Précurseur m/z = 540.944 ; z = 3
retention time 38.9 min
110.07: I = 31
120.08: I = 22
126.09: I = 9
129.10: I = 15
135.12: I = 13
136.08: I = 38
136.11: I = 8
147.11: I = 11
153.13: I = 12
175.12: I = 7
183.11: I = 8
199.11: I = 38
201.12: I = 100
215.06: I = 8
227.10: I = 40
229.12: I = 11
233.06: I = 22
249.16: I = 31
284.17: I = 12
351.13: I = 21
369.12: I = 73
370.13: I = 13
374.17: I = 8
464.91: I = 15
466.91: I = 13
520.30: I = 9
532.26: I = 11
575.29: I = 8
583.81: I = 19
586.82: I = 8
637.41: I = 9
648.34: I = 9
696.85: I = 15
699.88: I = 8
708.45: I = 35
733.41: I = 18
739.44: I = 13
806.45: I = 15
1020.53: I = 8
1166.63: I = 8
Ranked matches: {"DLPEFGTQGGVHVHK": "high"}
Mods: none
Calculated mass: 1619.8056 Da
Matched intensity: 40%
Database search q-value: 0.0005
Observed mass: 1619.810 Da
Order not shown by the fragments: D1-L2, F5-Q8, G9-V11, H12-V13
Marked peaks:
147.11: y1
284.17: y2
520.30: y4
733.41: y7
1166.63: y11
583.81: y11(2+)
648.34: y12(2+)
696.85: y13(2+)
464.91: y13(3+)
229.12: b2
129.10: y1-H2O
575.29: y11-NH3(2+)
201.12: a2
374.17: int PEF
110.07: immonium H
120.08: immonium F

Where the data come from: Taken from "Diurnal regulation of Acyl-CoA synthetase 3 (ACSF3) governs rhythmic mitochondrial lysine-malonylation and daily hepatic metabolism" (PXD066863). Derived from Mus musculus. Sample conditions: material: liver; genotype: Acsf3 knockdown (sh-Acsf3); time: 21 hour; extract: anti-malonyl-lysine antibody enrichment; spike-in: heavy SILAC liver reference mix. Digestion was done with trypsin. These are HCD spectra acquired on Orbitrap Exploris 480.